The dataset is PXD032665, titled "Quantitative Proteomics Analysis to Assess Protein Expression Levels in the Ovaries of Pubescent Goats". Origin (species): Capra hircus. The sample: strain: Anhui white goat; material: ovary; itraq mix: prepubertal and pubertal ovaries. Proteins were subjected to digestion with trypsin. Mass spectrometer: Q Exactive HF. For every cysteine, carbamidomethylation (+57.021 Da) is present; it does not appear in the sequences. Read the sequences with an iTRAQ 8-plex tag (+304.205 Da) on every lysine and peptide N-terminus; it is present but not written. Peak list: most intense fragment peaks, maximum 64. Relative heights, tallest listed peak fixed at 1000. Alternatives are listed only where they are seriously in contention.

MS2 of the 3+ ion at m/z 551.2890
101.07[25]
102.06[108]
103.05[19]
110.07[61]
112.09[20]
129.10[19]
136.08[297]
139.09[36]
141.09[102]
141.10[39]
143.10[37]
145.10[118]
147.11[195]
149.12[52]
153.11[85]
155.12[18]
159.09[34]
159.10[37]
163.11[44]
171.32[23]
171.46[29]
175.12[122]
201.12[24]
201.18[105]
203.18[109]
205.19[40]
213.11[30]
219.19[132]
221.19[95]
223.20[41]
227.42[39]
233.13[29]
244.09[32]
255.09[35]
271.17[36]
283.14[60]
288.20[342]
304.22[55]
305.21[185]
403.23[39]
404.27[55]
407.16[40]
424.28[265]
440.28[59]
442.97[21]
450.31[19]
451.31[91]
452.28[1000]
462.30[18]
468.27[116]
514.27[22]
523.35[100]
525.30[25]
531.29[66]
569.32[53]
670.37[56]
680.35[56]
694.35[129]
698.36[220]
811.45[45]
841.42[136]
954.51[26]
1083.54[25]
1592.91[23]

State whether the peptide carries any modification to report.
No reportable modification.

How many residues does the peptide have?
10 residues in total.

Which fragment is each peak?
y2 at 288.20, imm Y at 136.08, b3 at 698.36, y6 at 841.42, y5 at 694.35, y1 at 175.12, b1 at 468.27, imm E at 102.06, y4 at 531.29, a1 at 440.28, b3-H2O at 680.35, a3 at 670.37, b2 at 569.32, b4 at 811.45, internal-YQD at 407.16, y3 at 403.23, y2-NH3 at 271.17, y7 at 954.51, imm Q at 101.07, y8 at 1083.54, y4-NH3 at 514.27, imm R-NH3 at 112.09

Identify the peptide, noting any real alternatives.
* YTEIFYQDLR, 99%

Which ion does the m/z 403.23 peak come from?
For m/z 403.23, the assignment is y3: the last 3 residues (DLR), charge 1+.

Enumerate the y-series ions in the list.
y1, y2, y3, y4, y5, y6, y7 and y8.

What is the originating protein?
Cholesterol side-chain cleavage enzyme, mitochondrial (CYP11A1, P79153), residues 280 to 289.